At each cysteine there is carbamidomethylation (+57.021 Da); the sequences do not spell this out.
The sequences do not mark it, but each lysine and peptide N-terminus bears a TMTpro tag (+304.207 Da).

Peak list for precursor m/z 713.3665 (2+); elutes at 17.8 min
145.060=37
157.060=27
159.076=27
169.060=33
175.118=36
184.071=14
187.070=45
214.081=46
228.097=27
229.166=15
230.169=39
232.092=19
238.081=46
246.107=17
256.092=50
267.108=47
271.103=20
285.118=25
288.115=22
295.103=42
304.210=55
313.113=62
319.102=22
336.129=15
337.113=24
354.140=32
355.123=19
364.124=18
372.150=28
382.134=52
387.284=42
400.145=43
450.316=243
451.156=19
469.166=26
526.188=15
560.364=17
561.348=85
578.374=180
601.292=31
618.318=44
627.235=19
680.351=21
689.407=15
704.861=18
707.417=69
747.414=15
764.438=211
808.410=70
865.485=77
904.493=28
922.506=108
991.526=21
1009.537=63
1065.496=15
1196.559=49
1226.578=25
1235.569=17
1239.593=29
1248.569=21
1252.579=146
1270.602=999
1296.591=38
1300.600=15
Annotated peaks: [(175.118, "y1"), (618.318, "y6"), (680.351, "b5"), (808.410, "b6"), (601.292, "y6-NH3"), (704.861, "prec-NH3^2")]
Peptide call: GGSSSQPSTSAR 0.90
Error: +0.3 ppm
Intensity explained: 6%
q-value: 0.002
From protein: E3 ubiquitin-protein ligase UHRF2 (Uhrf2, Q7TMI3)
Neutral mass: 1424.718 Da

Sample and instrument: The sample was taken from Mus musculus. Sample conditions: material: chondrocytes; extract: total protein (unenriched); fraction: 03. Digestion protease: trypsin. Source instrument: Orbitrap Fusion Lumos.